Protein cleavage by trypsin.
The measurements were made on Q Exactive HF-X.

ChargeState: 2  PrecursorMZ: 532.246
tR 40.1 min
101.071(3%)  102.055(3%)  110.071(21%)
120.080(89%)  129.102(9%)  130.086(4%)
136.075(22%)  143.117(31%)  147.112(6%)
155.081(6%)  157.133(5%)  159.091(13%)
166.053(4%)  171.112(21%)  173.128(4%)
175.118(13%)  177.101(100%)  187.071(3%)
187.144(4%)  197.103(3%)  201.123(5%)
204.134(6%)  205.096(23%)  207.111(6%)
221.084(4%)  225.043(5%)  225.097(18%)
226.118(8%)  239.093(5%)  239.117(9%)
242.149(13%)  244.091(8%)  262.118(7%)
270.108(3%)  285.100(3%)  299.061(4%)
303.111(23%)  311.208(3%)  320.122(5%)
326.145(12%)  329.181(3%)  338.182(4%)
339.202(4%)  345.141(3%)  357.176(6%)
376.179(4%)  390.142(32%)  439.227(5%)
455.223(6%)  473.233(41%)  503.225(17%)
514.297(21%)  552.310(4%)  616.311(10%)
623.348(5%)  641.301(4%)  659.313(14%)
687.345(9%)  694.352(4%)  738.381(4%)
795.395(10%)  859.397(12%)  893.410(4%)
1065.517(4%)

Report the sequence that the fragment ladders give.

Precursor at m/z 532.246 and 2+, hence neutral mass 1062.477 Da.

In the y series, reading runs from the C-terminus and begins at water plus a proton (19.018):
y1 166.053: +147.035 = M(+15.99)
y2 303.111: +137.058 = H
y3 390.142: +87.031 = S
y4 503.225: +113.083 = L/I
y5 616.311: +113.086 = L/I
y6 687.345: +71.034 = A
y8 859.397: +172.052 = a gap that fits D + G (order open)
What is left from the last y ion to MH+: 204.09 = a gap that fits F + G (order open)

The b ions, taken from the N-terminus, build up from a proton (1.007):
b2 205.096: +204.089 = a gap that fits F + G (order open)
b3 262.118: +57.022 = G

Across the two ladders, b 262.118 to the complement of y 687.345: 115.03 = D

The steps fix [204.089]GDALLSHM[Oxidation], where a mass stands for residues that they leave open. I and L are not distinguished.

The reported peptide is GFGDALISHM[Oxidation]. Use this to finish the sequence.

Gap 204.089 -> GF (204.090)
The peptide's calculated mass is 1062.480 Da.

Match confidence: confident, 99%
Assignments:
166.053	y1
303.111	y2
390.142	y3
503.225	y4
616.311	y5
687.345	y6
859.397	y8
205.096	b2
262.118	b3
102.055	y1-CH4SO
285.100	y2-H2O
326.145	y3-CH4SO
439.227	y4-CH4SO
552.310	y5-CH4SO
623.348	y6-CH4SO
795.395	y8-CH4SO
177.101	a2
173.128	internal IS-CO
187.071	internal DA
197.103	internal SH-CO
201.123	internal IS
225.097	internal SH
244.091	internal GDA
320.122	internal FGD
338.182	internal ISH
357.176	internal GDAL
110.071	imm H
120.080	imm F